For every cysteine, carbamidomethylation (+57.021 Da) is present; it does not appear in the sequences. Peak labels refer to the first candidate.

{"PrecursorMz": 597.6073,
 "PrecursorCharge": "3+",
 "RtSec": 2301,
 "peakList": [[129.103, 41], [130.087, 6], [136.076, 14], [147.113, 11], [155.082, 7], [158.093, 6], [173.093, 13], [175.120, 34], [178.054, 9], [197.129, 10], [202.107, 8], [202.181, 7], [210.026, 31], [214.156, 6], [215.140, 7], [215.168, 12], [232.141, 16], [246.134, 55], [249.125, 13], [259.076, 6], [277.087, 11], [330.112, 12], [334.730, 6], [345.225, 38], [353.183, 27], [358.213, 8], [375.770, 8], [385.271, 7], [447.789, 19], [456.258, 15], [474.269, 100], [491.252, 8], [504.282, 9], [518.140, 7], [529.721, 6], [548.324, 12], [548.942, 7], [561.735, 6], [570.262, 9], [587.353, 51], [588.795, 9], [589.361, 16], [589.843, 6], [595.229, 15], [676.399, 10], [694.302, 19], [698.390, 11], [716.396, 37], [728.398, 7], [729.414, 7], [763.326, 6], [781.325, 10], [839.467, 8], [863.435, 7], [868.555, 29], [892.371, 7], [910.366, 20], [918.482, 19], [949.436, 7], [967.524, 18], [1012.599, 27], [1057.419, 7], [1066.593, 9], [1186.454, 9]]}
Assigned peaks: 175.120 [y1 +R], 232.141 [y2 +G], 345.225 [y3 +L], 474.269 [y4 +E], 587.353 [y5 +I], 716.396 [y6 +E], 863.435 [y7 +M[Oxidation]], 158.093 [y1-NH3], 456.258 [y4-H2O], 698.390 [y6-H2O], 330.112 [b3-H2O], 595.229 [b5-H2O], 694.302 [b6-H2O], 781.325 [b7-H2O], 1057.419 [b9-H2O], 1186.454 [b10-H2O], 173.093 [a2], 259.076 [EM[Oxidation]-H2O internal], 277.087 [EM[Oxidation] internal]
ID: EAM[Oxidation]QHVSEM[Oxidation]EIELGR [very high]
Molecular formula: C72H119N21O28S2
Calculated monoisotopic mass: 1789.7975 Da
Share of listed intensity explained: 42%
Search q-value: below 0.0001
Organism: Ectocarpus siliculosus
Looks chimeric with: KVQYSLTSIR/2 at m/z 597.85, with 676.399 [y6], 839.467 [y7], 967.524 [y8], 1066.593 [y9]

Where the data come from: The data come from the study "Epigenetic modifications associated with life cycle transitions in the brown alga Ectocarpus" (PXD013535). The sample was prepared from Ectocarpus siliculosus. Sample details: strain: Ec32; material: histones from isolated nuclei; extract: acid-extracted histones, SDS-PAGE gel band, protease digest. Protease used: trypsin. Note that the data were acquired on Q Exactive HF-X with HCD fragmentation.